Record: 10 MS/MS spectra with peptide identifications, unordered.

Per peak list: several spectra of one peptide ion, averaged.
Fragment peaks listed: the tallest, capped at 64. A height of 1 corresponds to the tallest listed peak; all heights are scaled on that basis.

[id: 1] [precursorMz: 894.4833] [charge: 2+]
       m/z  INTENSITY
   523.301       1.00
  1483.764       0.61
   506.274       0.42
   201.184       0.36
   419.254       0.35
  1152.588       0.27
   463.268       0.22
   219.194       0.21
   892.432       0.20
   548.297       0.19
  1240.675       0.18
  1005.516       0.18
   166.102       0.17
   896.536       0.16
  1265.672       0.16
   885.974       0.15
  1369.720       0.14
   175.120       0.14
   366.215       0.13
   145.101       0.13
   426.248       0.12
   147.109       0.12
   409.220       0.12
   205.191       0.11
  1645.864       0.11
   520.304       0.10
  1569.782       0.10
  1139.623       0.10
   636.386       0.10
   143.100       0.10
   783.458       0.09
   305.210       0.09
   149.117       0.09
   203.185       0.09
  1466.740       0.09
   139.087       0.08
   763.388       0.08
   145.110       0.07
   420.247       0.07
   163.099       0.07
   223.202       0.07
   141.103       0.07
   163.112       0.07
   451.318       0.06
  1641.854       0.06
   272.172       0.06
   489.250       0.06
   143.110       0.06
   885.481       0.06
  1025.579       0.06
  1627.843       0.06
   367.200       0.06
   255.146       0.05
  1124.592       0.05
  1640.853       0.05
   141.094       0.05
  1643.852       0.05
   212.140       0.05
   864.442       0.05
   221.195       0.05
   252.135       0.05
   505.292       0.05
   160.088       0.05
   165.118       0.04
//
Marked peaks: 175.120 -> y1, 272.172 -> y2, 426.248 -> y4, 523.301 -> y5, 636.386 -> y6, 783.458 -> y7, 896.536 -> y8, 1025.579 -> y9, 1139.623 -> y10, 1240.675 -> y11, 1369.720 -> y12, 419.254 -> b1, 548.297 -> b2, 763.388 -> b4, 892.432 -> b5, 1005.516 -> b6, 1152.588 -> b7, 1265.672 -> b8, 255.146 -> y2-NH3, 409.220 -> y4-NH3, 506.274 -> y5-NH3, 520.304 -> a2, 864.442 -> a5, 1124.592 -> a7, 885.481 -> precursor-H2O++, 885.974 -> precursor-NH3++, 252.135 -> int. PPG, 305.210 -> intact tag
Putative IDs: {"(+304.21)-NETNELFIPPGPR": "99%"}
Molecular formula: C73[13C]7H126N21[15N]O24 | Calculated monoisotopic mass: 1786.9521 Da | Protein: Energy-dependent translational throttle protein EttA (ettA, P0A9W3) | Residues whose order the peaks leave open: P10-G11

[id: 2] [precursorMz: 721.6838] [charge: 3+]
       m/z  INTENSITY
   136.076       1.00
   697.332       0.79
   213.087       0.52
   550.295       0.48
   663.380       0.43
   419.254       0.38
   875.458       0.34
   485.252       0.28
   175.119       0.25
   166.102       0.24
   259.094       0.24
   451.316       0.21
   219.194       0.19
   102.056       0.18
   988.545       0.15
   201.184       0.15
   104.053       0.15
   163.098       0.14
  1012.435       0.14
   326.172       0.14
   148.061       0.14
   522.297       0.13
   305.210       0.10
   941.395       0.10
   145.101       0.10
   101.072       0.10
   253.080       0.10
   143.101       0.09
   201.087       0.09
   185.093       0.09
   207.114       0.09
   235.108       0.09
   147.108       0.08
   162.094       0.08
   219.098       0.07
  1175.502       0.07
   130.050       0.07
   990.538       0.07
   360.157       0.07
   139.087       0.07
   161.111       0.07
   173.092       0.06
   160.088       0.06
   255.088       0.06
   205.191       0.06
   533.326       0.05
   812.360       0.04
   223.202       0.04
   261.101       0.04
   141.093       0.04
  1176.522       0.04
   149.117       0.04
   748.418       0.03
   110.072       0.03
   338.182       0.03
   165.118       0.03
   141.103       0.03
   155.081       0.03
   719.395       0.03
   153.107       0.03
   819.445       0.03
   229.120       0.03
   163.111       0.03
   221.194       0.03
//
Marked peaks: 175.119 -> y1, 338.182 -> y2, 485.252 -> y3, 697.332 -> y5, 812.360 -> y6, 941.395 -> y7, 1012.435 -> y8, 1175.502 -> y9, 419.254 -> b1, 550.295 -> b2, 663.380 -> b3, 875.458 -> b5, 988.545 -> b6, 522.297 -> a2, 173.092 -> int. AE-CO, 185.093 -> int. PD-CO, 201.087 -> int. AE, 207.114 -> int. YA-CO, 213.087 -> int. PD, 229.120 -> int. DL, 235.108 -> int. YA, 326.172 -> int. LPD, 360.157 -> int. PDF, 102.056 -> E immonium, 104.053 -> M immonium, 136.076 -> Y immonium, 305.210 -> intact tag, 1176.522 -> y9 M+1
Putative IDs: {"(+304.21)-NMLPDLYAEDPDFYR": "99%"}
Molecular formula: C91[13C]7H143N22[15N]O30S | Calculated monoisotopic mass: 2162.0297 Da | Protein: Constitutive lysine decarboxylase (ldcC, P52095) | Residues whose order the peaks leave open: P4-D5, P11-D12

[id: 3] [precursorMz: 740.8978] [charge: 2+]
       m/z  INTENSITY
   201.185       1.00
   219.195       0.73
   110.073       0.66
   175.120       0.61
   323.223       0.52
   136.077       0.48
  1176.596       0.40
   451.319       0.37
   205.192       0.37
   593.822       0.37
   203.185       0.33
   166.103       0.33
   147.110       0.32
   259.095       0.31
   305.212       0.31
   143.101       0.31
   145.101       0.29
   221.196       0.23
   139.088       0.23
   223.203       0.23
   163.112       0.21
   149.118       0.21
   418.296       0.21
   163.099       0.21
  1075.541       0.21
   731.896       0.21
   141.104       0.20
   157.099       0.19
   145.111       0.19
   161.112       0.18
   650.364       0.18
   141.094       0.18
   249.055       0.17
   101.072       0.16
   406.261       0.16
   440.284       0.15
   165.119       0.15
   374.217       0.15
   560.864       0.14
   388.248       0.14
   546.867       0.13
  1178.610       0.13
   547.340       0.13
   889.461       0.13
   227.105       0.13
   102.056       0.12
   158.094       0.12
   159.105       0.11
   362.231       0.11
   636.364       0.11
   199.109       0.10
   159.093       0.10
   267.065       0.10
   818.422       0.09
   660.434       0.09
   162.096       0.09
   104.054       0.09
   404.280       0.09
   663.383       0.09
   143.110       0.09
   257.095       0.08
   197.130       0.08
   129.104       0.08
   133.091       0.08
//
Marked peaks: 175.120 -> y1, 374.217 -> y3, 818.422 -> y7, 889.461 -> y8, 1075.541 -> y9, 406.261 -> b1, 663.383 -> b3, 1178.610 -> b8, 158.094 -> y1-NH3, 731.896 -> precursor-H2O++, 101.072 -> Q immonium, 102.056 -> E immonium, 104.054 -> M immonium, 159.093 -> W immonium, 305.212 -> intact tag
Putative IDs: {"(+304.21)-TWAMLAEAQR": "90%"}
Molecular formula: C58[13C]7H105N18[15N]O18S | Calculated monoisotopic mass: 1479.7811 Da | Protein: Sensor protein KdpD (kdpD, P21865) | Residues whose order the peaks leave open: M4-E7

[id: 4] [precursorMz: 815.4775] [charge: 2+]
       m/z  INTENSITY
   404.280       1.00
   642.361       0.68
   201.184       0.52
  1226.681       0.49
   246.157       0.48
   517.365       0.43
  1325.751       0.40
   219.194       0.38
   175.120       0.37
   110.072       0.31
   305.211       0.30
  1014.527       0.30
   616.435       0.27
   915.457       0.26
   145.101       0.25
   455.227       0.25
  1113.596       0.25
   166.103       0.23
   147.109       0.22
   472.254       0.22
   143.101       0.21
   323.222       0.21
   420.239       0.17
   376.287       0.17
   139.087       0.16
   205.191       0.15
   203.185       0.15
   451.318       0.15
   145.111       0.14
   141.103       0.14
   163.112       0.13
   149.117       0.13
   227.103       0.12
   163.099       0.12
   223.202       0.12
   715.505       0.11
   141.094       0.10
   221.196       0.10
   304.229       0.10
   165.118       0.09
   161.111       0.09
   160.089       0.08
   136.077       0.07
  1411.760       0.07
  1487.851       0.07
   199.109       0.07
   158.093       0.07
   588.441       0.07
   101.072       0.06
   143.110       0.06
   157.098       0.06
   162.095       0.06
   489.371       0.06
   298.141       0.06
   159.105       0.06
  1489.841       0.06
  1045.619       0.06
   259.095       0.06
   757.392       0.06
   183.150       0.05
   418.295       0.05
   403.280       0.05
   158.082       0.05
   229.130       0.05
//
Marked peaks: 175.120 -> y1, 246.157 -> y2, 472.254 -> y4, 642.361 -> y6, 757.392 -> y7, 915.457 -> y9, 1014.527 -> y10, 1113.596 -> y11, 1226.681 -> y12, 404.280 -> b1, 517.365 -> b2, 616.435 -> b3, 715.505 -> b4, 1045.619 -> b8, 158.093 -> y1-NH3, 229.130 -> y2-NH3, 455.227 -> y4-NH3, 376.287 -> a1, 489.371 -> a2, 588.441 -> a3, 157.098 -> int. VG, 199.109 -> int. PE-CO, 227.103 -> int. PE, 298.141 -> int. PEA, 305.211 -> intact tag
Putative IDs: {"(+304.21)-VLVVGTDGIPEAR": "99%"}
Molecular formula: C65[13C]7H124N19[15N]O22 | Calculated monoisotopic mass: 1628.9404 Da | Protein: D-allose-binding periplasmic protein (alsB, P39265) | Residues whose order the peaks leave open: G5-T6, P10-E11

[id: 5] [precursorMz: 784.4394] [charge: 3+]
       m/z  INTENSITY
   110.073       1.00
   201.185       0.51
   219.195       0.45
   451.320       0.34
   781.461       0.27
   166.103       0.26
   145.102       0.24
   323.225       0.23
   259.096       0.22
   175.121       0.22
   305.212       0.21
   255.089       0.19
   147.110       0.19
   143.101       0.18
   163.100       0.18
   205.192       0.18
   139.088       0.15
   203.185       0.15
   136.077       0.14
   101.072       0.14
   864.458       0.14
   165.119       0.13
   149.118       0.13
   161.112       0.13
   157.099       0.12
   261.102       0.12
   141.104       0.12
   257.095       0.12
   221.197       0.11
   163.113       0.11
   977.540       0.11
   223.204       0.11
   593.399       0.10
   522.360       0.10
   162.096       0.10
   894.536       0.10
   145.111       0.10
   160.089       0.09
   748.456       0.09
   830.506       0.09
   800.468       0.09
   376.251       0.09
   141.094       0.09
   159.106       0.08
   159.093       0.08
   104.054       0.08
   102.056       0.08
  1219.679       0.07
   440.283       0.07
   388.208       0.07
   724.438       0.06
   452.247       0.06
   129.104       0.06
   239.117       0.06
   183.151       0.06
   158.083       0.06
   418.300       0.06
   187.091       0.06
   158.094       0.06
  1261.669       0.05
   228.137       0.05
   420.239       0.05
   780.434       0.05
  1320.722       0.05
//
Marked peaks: 451.320 -> y1, 522.360 -> y2, 593.399 -> y3, 724.438 -> y4, 781.461 -> y5, 894.536 -> y6, 1261.669 -> y9, 452.247 -> b1, 864.458 -> b5, 977.540 -> b6, 1219.679 -> b8, 1320.722 -> b9, 800.468 -> b5-CH4SO, 101.072 -> Q immonium, 102.056 -> E immonium, 104.054 -> M immonium, 110.073 -> H immonium, 305.212 -> intact tag
Putative IDs: {"(+304.21)-M(+15.99)NIGQILETHLGMAAK(+304.21)": "99%"}
Molecular formula: C88[13C]14H175N27[15N]2O29S2 | Calculated monoisotopic mass: 2350.2962 Da | Protein: DNA-directed RNA polymerase subunit beta (rpoB, P0A8V2) | Residues whose order the peaks leave open: N2-Q5

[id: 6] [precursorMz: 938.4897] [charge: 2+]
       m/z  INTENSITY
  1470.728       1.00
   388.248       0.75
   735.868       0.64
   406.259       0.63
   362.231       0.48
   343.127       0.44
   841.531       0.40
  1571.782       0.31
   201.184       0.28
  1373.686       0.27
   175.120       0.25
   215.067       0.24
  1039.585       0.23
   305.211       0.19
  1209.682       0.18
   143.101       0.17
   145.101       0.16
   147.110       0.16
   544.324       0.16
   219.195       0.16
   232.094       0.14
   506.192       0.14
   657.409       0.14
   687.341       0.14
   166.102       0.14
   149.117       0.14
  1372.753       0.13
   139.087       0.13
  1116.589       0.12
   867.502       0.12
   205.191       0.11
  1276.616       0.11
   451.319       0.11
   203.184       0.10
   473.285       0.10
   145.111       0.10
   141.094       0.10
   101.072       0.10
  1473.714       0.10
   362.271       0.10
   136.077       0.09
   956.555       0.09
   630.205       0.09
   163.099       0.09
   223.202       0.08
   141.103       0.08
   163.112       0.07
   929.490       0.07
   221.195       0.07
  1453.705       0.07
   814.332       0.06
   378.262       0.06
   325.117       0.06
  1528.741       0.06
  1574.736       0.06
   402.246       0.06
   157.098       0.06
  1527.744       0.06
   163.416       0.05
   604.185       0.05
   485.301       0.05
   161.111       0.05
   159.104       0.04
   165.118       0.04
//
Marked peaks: 175.120 -> y1, 402.246 -> y4, 473.285 -> y5, 544.324 -> y6, 657.409 -> y7, 841.531 -> y9, 956.555 -> y10, 1116.589 -> y11, 1276.616 -> y12, 1373.686 -> y13, 687.341 -> y13++, 1470.728 -> y14, 735.868 -> y14++, 406.259 -> b1, 1453.705 -> y14-NH3, 485.301 -> b2-H2O, 929.490 -> precursor-H2O++, 604.185 -> int. PC(+57.02)C(+57.02)DA, 630.205 -> int. PPC(+57.02)C(+57.02)D, 305.211 -> intact tag
Putative IDs: {"(+304.21)-TPPC(+57.02)C(+57.02)DALIAAGVAR": "99%"}
Molecular formula: C72[13C]7H134N23[15N]O24S2 | Calculated monoisotopic mass: 1874.9649 Da | Protein: Riboflavin biosynthesis protein RibD (ribD, P25539) | Residues whose order the peaks leave open: A7-L8, G12-A14

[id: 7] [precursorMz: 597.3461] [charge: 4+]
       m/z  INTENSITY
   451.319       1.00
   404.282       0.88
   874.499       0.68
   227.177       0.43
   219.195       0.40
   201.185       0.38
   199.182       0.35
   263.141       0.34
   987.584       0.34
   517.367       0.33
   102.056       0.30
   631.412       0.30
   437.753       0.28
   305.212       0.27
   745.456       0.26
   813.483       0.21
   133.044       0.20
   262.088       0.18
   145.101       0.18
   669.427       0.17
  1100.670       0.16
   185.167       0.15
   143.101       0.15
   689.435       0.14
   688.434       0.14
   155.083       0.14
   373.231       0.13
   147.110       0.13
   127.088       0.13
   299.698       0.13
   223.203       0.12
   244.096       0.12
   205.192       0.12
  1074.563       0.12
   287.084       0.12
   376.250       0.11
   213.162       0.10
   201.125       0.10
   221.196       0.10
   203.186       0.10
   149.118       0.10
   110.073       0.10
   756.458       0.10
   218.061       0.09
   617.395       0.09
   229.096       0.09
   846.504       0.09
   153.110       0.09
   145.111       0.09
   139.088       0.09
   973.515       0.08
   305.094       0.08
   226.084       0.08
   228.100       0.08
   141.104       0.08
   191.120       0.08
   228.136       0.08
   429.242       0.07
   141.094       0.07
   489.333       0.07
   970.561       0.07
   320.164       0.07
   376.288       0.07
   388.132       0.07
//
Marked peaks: 451.319 -> y1, 299.698 -> y2++, 669.427 -> y3, 756.458 -> y4, 813.483 -> y5, 973.515 -> y6, 1074.563 -> y7, 404.282 -> b1, 517.367 -> b2, 631.412 -> b3, 745.456 -> b4, 874.499 -> b5, 987.584 -> b6, 1100.670 -> b7, 970.561 -> b6-NH3, 376.288 -> a1, 846.504 -> a5, 185.167 -> int. LV-CO, 199.182 -> int. II-CO, 201.125 -> int. VT, 213.162 -> int. LV, 218.061 -> int. C(+57.02)G, 226.084 -> int. NE-H2O, 227.177 -> int. II, 228.136 -> int. LN, 229.096 -> int. NN, 244.096 -> int. NE, 262.088 -> int. TC(+57.02), 287.084 -> int. C(+57.02)GS-H2O, 305.094 -> int. C(+57.02)GS, 102.056 -> E immonium, 133.044 -> C(cam) immonium, 305.212 -> intact tag
Putative IDs: {"(+304.21)-VLNNEIILVTC(+57.02)GSAFK(+304.21)": "99%"}
Molecular formula: C93[13C]14H180N26[15N]2O30S | Calculated monoisotopic mass: 2385.3551 Da | Protein: Elongation factor G (fusA, P0A6M8) | Residues whose order the peaks leave open: L8-V9

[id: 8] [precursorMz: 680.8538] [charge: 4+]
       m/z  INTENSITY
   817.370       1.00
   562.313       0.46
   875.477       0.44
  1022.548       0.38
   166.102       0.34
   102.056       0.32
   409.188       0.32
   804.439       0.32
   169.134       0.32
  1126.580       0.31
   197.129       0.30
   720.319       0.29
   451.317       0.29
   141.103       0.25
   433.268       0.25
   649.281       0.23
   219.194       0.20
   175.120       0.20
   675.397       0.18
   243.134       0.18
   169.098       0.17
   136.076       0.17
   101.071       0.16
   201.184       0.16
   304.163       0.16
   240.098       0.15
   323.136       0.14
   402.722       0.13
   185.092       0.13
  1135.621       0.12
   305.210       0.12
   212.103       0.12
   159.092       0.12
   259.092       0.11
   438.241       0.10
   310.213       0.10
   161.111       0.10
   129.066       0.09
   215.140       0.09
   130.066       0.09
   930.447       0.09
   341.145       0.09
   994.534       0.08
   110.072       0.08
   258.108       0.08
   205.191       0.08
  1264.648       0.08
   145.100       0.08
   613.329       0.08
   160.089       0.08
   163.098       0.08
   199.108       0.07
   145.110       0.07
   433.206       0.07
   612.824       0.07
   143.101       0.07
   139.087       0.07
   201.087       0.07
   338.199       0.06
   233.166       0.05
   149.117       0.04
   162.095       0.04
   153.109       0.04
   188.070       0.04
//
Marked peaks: 175.120 -> y1, 304.163 -> y2, 433.206 -> y3, 649.281 -> y5, 720.319 -> y6, 817.370 -> y7, 409.188 -> y7++, 930.447 -> y8, 1126.580 -> y10, 433.268 -> b1, 562.313 -> b2, 675.397 -> b3, 804.439 -> b4, 875.477 -> b5, 1022.548 -> b6, 1135.621 -> b7, 1264.648 -> b8, 141.103 -> int. PA-CO, 169.098 -> int. PA, 169.134 -> int. PV-CO, 197.129 -> int. PV, 199.108 -> int. TP, 201.087 -> int. EA, 215.140 -> int. EL-CO, 240.098 -> int. EQ-H2O, 243.134 -> int. EL, 258.108 -> int. EQ, 259.092 -> int. EE, 310.213 -> int. PVL, 101.071 -> Q immonium, 102.056 -> E immonium, 305.210 -> intact tag
Putative IDs: {"(+304.21)-QELEAFIEQTTPVLPASEEER": "99%"}
Molecular formula: C112[13C]7H190N29[15N]O42 | Calculated monoisotopic mass: 2719.3859 Da | Protein: ATP-dependent Clp protease ATP-binding subunit ClpA (clpA, P0ABH9) | Residues whose order the peaks leave open: Q9-T11, P12-V13, S17-E18

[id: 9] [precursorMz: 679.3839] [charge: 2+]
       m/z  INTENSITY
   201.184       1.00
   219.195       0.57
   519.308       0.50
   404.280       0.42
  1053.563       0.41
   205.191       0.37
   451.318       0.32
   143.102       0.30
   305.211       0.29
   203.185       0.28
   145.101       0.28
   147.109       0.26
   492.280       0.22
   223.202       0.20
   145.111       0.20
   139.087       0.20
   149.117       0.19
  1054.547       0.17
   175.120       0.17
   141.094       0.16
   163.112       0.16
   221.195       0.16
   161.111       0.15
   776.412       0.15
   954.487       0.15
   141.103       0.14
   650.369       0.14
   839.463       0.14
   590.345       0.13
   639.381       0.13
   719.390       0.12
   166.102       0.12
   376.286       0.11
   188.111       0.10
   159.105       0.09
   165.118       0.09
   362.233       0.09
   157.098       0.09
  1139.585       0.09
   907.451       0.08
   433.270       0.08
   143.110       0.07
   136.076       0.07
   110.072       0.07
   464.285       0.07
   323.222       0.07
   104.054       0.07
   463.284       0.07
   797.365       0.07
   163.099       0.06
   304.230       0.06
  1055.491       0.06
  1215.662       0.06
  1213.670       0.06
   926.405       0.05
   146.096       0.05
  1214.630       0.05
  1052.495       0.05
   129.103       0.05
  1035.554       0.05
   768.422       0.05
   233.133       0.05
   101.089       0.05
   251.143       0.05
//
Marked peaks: 451.318 -> y1, 639.381 -> y3, 768.422 -> y4, 839.463 -> y5, 954.487 -> y6, 404.280 -> b1, 519.308 -> b2, 590.345 -> b3, 719.390 -> b4, 776.412 -> b5, 907.451 -> b6, 376.286 -> a1, 104.054 -> M immonium, 305.211 -> intact tag
Putative IDs: {"(+304.21)-VDAEGMK(+304.21)": "99%"}
Molecular formula: C44[13C]14H100N14[15N]2O18S | Calculated monoisotopic mass: 1356.7533 Da | Protein: Adenylosuccinate lyase (purB, P0AB89) | Residues whose order the peaks leave open: none

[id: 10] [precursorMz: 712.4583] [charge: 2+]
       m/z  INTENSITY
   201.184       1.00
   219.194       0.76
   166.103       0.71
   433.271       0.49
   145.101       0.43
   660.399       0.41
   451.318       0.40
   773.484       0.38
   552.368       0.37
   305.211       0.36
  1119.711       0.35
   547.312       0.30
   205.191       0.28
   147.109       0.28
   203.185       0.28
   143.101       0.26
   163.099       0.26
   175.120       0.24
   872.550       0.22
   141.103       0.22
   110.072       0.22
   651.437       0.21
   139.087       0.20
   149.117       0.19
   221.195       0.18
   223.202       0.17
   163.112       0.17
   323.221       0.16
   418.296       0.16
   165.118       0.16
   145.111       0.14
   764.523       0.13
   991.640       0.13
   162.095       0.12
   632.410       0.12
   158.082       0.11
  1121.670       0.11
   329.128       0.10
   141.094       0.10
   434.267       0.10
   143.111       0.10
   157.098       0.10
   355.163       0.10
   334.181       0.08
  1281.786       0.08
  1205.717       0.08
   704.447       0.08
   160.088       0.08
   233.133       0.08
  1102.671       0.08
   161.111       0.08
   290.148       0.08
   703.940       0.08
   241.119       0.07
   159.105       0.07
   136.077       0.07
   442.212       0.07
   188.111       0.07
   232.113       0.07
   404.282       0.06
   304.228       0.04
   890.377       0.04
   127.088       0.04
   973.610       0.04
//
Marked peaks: 451.318 -> y1, 552.368 -> y2, 651.437 -> y3, 764.523 -> y4, 991.640 -> y6, 433.271 -> b1, 547.312 -> b2, 660.399 -> b3, 773.484 -> b4, 872.550 -> b5, 973.610 -> b6, 632.410 -> a3, 703.940 -> precursor-NH3++, 305.211 -> intact tag, 434.267 -> b1 M+1, 704.447 -> precursor-NH3++ M+1
Putative IDs: {"(+304.21)-QNLLVTK(+304.21)": "99%"}
Molecular formula: C50[13C]14H114N16[15N]2O17 | Calculated monoisotopic mass: 1422.9020 Da | Protein: Ribonucleoside-diphosphate reductase 1 subunit alpha (nrdA, P00452) | Residues whose order the peaks leave open: none

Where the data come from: The sample material stems from Escherichia coli. The spectra were recorded with HCD fragmentation.